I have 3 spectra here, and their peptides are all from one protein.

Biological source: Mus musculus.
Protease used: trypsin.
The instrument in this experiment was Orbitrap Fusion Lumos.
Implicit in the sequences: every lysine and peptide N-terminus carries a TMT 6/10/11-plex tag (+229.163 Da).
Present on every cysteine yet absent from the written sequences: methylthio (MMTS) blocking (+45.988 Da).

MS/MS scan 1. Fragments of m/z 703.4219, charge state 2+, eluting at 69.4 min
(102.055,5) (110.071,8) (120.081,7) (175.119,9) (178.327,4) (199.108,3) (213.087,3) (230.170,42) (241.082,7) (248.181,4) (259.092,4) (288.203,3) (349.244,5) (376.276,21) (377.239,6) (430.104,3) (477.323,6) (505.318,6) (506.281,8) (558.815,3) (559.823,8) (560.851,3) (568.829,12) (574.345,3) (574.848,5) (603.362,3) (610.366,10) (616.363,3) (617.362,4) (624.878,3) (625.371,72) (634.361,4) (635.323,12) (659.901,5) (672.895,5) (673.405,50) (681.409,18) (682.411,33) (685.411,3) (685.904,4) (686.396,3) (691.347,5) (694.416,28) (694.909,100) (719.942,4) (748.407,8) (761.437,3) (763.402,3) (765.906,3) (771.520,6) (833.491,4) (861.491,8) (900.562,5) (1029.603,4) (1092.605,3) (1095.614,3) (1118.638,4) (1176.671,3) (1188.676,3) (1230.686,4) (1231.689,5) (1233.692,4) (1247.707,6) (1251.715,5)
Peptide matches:
1. FEEILTRLR, 99%
Annotated peaks: 102.06 -> imm. E | 120.08 -> imm. F | 175.12 -> y1 | 230.17 -> cleaved tag | 288.20 -> y2 | 349.24 -> a1 | 377.24 -> b1 | 506.28 -> b2 | 559.82 -> b7^2+ | 616.36 -> b8^2+ | 635.32 -> b3 | 694.42 -> precursor-18^2+ | 694.91 -> precursor-17^2+ | 748.41 -> b4 | 771.52 -> y6 | 833.49 -> a5 | 861.49 -> b5 | 900.56 -> y7 | 1029.60 -> y8 | 1118.64 -> b7

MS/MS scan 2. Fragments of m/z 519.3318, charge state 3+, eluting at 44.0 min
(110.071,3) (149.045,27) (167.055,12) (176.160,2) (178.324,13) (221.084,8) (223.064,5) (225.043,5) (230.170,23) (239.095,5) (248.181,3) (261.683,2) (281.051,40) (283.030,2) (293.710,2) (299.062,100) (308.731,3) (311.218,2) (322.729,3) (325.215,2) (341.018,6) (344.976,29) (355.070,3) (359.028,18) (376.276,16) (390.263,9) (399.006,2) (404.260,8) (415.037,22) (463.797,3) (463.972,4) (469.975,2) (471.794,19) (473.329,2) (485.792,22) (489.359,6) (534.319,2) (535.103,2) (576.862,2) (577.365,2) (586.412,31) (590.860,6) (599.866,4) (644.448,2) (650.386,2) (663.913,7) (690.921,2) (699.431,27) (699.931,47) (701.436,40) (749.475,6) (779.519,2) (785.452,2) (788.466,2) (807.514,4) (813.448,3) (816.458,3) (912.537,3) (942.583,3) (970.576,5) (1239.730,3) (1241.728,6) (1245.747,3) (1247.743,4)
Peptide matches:
1. GKYYPLK, 99%
Annotated peaks: 230.17 -> cleaved tag | 293.71 -> y3^2+ | 322.73 -> b2^2+ | 376.28 -> y1 | 404.26 -> b3^2+ | 485.79 -> b4^2+ | 489.36 -> y2 | 534.32 -> b5^2+ | 586.41 -> y3 | 590.86 -> b6^2+ | 644.45 -> b2 | 749.48 -> y4 | 779.52 -> a3 | 807.51 -> b3 | 912.54 -> y5 | 942.58 -> a4 | 970.58 -> b4

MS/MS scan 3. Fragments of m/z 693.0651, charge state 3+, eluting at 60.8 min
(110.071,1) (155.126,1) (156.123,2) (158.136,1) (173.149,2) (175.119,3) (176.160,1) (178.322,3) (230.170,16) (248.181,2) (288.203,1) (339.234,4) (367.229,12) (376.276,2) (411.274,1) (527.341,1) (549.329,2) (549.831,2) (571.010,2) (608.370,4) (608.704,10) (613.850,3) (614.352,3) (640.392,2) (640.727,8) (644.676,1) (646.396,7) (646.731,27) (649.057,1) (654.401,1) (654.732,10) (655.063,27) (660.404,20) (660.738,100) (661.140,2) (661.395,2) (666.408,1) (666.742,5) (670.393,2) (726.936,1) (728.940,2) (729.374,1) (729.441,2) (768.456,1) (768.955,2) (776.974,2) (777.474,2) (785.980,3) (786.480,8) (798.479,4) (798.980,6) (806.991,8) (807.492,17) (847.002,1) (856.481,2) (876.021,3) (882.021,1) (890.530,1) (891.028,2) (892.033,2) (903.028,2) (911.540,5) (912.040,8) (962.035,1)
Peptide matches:
1. HPKFEEILT[Phospho]RLR, 99%
Annotated peaks: 110.07 -> imm. H | 175.12 -> y1 | 230.17 -> cleaved tag | 288.20 -> y2 | 339.23 -> a1 | 367.23 -> b1 | 411.27 -> b3^2+ | 527.34 -> y4-98 | 549.33 -> b5^2+ | 549.83 -> b5^2+ isotope | 613.85 -> b6^2+ | 614.35 -> b6^2+ isotope | 660.40 -> precursor-98^3+ | 670.39 -> b7^2+ | 726.94 -> b8^2+ | 768.46 -> b9-98^2+ | 768.96 -> b9-98^2+ isotope | 806.99 -> y11-98^2+

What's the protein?
Creatine kinase M-type (Ckm, P07310).

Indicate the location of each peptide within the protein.
GKYYPLK (171-177), HPKFEEILTRLR (305-316), FEEILTRLR (308-316).

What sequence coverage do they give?
They account for 19 of the protein's 381 residues (5%).